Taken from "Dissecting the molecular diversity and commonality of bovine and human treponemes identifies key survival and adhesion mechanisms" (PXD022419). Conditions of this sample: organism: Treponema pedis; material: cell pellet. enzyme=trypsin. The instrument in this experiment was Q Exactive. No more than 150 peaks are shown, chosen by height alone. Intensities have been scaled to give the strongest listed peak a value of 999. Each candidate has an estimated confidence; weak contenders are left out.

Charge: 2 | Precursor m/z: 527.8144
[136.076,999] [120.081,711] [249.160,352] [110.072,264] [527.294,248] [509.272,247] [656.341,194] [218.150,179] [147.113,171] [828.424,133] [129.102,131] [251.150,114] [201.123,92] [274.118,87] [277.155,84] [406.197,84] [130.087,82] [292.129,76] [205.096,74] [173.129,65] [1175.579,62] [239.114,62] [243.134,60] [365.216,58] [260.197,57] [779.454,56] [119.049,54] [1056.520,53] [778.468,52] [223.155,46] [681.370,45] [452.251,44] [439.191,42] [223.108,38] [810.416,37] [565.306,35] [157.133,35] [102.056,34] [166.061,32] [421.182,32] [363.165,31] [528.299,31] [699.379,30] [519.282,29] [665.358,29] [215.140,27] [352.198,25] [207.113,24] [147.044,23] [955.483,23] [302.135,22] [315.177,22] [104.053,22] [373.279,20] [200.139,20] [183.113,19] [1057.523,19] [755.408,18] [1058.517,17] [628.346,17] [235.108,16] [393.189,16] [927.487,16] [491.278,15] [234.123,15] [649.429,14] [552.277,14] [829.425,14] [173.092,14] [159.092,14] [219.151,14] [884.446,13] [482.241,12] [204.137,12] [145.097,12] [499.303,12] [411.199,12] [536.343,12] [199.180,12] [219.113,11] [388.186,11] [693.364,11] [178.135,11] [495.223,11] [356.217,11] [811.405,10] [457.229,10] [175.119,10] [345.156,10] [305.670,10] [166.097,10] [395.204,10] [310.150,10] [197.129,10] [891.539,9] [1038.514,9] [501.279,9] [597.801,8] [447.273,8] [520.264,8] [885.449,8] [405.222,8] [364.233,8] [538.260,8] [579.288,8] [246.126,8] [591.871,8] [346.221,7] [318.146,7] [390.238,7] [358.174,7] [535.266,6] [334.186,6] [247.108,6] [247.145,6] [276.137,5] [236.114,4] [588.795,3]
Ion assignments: y1 (147.113), y2 (260.197), y3 (373.279), y4 (536.343), y5 (649.429), y6 (778.468), b2 (277.155), b3 (406.197), b4 (519.282), y1-H2O (129.102), y1-NH3 (130.087), b3-H2O (388.186), a2 (249.160), internal IEL (356.217), imm. E (102.056), imm. Y (136.076)
Peptide call: YIELYILK (confidence 0.99)
Modified residues: none
Calculated monoisotopic mass: 1053.6110 Da
Precursor error: +3.0 ppm
Cleavages seen: 6 of 7
Measured neutral mass: 1053.614 Da
Probable second peptide in the scan: YLLHTAEVFGSFAK, 3+, precursor 528.28. Ions: y2 (218.150), y3 (365.216), b3 (390.238), y4 (452.251), y5 (509.272), b4 (527.294), b5 (628.346), y6 (656.341), b6 (699.379), y7 (755.408), b7 (828.424), y8 (884.446), b8 (927.487), y9 (955.483)